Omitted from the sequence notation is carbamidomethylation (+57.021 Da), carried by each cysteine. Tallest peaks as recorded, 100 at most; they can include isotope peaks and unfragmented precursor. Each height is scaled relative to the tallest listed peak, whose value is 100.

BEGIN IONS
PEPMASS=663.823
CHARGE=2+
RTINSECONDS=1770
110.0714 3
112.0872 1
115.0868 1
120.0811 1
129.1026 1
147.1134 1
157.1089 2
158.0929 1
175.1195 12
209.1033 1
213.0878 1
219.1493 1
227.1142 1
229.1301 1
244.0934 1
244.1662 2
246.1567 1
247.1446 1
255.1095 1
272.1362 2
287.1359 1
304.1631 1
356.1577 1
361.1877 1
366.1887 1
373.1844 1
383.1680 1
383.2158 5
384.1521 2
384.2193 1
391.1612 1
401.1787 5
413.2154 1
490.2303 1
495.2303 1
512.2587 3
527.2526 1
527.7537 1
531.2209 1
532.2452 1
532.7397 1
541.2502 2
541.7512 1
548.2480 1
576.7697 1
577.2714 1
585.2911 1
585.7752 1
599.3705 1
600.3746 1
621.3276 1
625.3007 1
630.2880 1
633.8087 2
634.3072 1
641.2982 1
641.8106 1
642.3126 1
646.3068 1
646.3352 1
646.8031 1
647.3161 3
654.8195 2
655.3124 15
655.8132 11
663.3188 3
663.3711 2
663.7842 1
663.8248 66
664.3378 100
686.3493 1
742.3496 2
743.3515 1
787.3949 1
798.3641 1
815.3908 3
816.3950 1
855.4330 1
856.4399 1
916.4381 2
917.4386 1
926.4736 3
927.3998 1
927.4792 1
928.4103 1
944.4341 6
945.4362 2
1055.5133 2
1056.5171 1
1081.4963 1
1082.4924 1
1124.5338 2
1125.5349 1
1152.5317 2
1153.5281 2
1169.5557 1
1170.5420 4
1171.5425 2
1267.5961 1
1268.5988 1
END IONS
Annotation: y1 +R = 175.1195, y2 +A = 246.1567, y3 +H = 383.2158, y4 +E = 512.2587, y5 +E = 641.2982, y6 +T = 742.3496, y7 +L = 855.4330, y8 +A = 926.4736, y9 +Q(deam) = 1055.5133, y10 +D = 1170.5420, y10²⁺ = 585.7752, b2 +RD = 272.1362, b3 +Q(deam) = 401.1787, b6 +ALT = 686.3493, b7 +E = 815.3908, b8 +E = 944.4341, b9 +H = 1081.4963, b9²⁺ = 541.2502, b10 +A = 1152.5317, b10²⁺ = 576.7697, y1-H2O = 157.1089, y1-NH3 = 158.0929, y2-NH3 = 229.1301, y3-NH3 = 366.1887, y4-NH3 = 495.2303, b2-NH3 = 255.1095, b3-H2O = 383.1680, b3-NH3 = 384.1521, b7-NH3 = 798.3641, b8-NH3 = 927.3998, b9-H2O²⁺ = 532.2452, b9-NH3²⁺ = 532.7397, a3 = 373.1844, a7 = 787.3949, a8 = 916.4381, a10 = 1124.5338, precursor-H2O²⁺ = 654.8195, precursor-NH3²⁺ = 655.3124, precursor²⁺ = 663.8248, int HA = 209.1033, H immonium = 110.0714, R-NH3 immonium = 112.0872, y3 M+1 = 384.2193, b9²⁺ M+1 = 541.7512, b10²⁺ M+1 = 577.2714, precursor-NH3²⁺ M+1 = 655.8132, y6 M+1 = 743.3515, b7 M+1 = 816.3950, y7 M+1 = 856.4399, a8 M+1 = 917.4386, y8 M+1 = 927.4792, b8-NH3 M+1 = 928.4103, b8 M+1 = 945.4362, y9 M+1 = 1056.5171, b9 M+1 = 1082.4924, a10 M+1 = 1125.5349, b10 M+1 = 1153.5281, y10 M+1 = 1171.5425
Putative peptide: RDQ(deam)ALTEEHAR - near certain, 99%
Formula: C53H87N19O21
Explained intensity: 57%
Source protein: Alpha-actinin-1 (ACTN1, P12814)
Position in protein: 614-624
Organism: Homo sapiens
Measured neutral mass: 1325.631 Da
Order not fixed by the main ion series: none

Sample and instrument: The biological material was derived from Homo sapiens. Sample details: clinical group: histologically normal; time: fetal; material: placenta; extract: basic reversed-phase peptide fractionation; method: basic reversed-phase fractionation, LTQ Orbitrap Elite; fraction: 21. Proteolysis was carried out with trypsin. Frag. method: HCD.